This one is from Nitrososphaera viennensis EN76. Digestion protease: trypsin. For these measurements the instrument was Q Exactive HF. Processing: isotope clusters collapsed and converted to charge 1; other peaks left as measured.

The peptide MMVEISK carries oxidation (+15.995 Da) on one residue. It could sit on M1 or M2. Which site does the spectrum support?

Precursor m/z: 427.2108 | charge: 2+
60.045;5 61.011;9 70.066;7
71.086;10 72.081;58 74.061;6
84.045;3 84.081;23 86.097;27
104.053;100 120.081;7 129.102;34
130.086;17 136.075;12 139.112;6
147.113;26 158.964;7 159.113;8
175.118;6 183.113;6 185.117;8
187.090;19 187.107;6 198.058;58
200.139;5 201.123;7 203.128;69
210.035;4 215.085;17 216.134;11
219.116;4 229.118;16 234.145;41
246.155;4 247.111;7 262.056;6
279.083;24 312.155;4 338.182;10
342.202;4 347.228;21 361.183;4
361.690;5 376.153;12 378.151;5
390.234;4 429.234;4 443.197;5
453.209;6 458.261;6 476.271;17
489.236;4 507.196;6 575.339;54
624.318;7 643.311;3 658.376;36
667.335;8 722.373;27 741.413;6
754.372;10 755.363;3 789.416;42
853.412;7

For y6^2 at 361.690 and y6 at 722.373, M2 gives a match and placement on M1 gives none. The peptide is MM[Oxidation]VEISK; the site is M2.

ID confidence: almost certain, 99%
Ion assignments:
imm. S 60.05
imm. V 72.08
imm. E-18 84.05
imm. K-17 84.08
imm. L/I 86.10
imm. M 104.05
y1-18 129.10
y1-17 130.09
y1 147.11
internal-IS-18 183.11
internal-IS 201.12
b2-64 215.09
y2-18 216.13
internal-M[Oxidation]V-28 219.12
internal-VE 229.12
y2 234.15
internal-M[Oxidation]V 247.11
b2 279.08
internal-VEI 342.20
y3 347.23
y6^2 361.69
internal-M[Oxidation]VE 376.15
b3 378.15
internal-VEIS 429.23
b4-64 443.20
y4-18 458.26
y4 476.27
internal-M[Oxidation]VEI 489.24
b4 507.20
y5 575.34
b6-64 643.31
y6-64 658.38
y6 722.37
p 853.41